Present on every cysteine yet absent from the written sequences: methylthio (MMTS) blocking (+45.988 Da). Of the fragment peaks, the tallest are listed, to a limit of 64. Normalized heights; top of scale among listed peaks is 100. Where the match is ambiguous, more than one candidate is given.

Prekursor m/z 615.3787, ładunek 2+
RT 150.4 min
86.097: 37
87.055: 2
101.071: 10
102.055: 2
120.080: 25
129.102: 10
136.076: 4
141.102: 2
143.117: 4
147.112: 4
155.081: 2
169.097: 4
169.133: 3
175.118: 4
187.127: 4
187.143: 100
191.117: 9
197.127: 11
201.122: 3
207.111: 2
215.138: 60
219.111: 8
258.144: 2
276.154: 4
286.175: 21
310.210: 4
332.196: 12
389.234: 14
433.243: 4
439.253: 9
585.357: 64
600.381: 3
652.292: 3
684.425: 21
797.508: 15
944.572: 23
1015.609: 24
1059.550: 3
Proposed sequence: TLAFLVPVIEK
Confidence in the match: high
Formula: C60H100N12O15; Intensity explained: 90%; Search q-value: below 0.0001; From protein: ATP-dependent RNA helicase HCA4 (HCA4, P20448); Protein positions: 92-102; Precursor neutral mass: 1228.743 Da; Order not shown by the fragments: T1-L2, P7-V8
Annotated peaks:
86.097: 37 immonium L/I
87.055: 2 unassigned
101.071: 10 unassigned
102.055: 2 immonium E
120.080: 25 immonium F
129.102: 10 y1-H2O
136.076: 4 unassigned
141.102: 2 unassigned
143.117: 4 unassigned
147.112: 4 y1
155.081: 2 unassigned
169.097: 4 unassigned
169.133: 3 unassigned
175.118: 4 unassigned
187.127: 4 unassigned
187.143: 100 a2
191.117: 9 internal-AF-CO
197.127: 11 b2-H2O
201.122: 3 unassigned
207.111: 2 unassigned
215.138: 60 b2
219.111: 8 internal-AF
258.144: 2 y2-H2O
276.154: 4 y2
286.175: 21 b3
310.210: 4 internal-LVP
332.196: 12 internal-LAF
389.234: 14 y3
433.243: 4 b4
439.253: 9 internal-PVIE
585.357: 64 y5
600.381: 3 unassigned
652.292: 3 unassigned
684.425: 21 y6
797.508: 15 y7
944.572: 23 y8
1015.609: 24 y9
1059.550: 3 unassigned

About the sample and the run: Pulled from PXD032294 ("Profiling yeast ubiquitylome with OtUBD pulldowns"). The sample comes from Saccharomyces cerevisiae. Conditions of this sample: material: whole cell lysate, affinity pulldown eluate; medium: YPD; time: mid-exponential phase. enzyme=trypsin. The measurements were made on Q Exactive.